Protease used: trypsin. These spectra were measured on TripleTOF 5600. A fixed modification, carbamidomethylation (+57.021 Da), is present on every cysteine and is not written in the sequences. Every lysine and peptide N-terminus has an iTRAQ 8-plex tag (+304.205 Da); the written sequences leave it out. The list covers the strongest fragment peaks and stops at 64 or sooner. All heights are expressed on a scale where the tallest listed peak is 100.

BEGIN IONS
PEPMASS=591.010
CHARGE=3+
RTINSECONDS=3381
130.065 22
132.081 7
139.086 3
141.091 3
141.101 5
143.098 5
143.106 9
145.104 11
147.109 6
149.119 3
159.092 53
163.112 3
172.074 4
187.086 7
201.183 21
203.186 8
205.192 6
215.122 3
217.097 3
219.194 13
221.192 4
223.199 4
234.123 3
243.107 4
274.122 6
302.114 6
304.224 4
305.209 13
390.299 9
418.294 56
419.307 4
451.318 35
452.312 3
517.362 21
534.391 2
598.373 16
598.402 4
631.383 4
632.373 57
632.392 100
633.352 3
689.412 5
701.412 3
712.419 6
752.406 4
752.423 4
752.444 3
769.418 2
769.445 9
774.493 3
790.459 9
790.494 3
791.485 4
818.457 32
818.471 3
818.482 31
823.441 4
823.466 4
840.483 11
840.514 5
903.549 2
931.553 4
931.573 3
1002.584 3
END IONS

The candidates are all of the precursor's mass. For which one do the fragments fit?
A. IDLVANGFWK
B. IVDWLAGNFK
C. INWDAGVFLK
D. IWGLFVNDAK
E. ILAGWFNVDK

B. The matched b and y ions number 2 for A, 10 for B, 2 for C, 3 for D and 2 for E.

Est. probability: 99%
Fragment matches:
  159.09 immonium W
  243.11 internal AGN
  302.11 internal DW
  305.21 whole tag
  390.30 a1
  418.29 b1
  451.32 y1
  517.36 b2
  598.37 y2
  632.39 b3
  712.42 y3
  752.42 y4-NH3
  769.45 y4
  818.47 b4
  823.47 y5-NH3
  840.48 y5
  903.55 a5
  931.55 b5
  1002.58 b6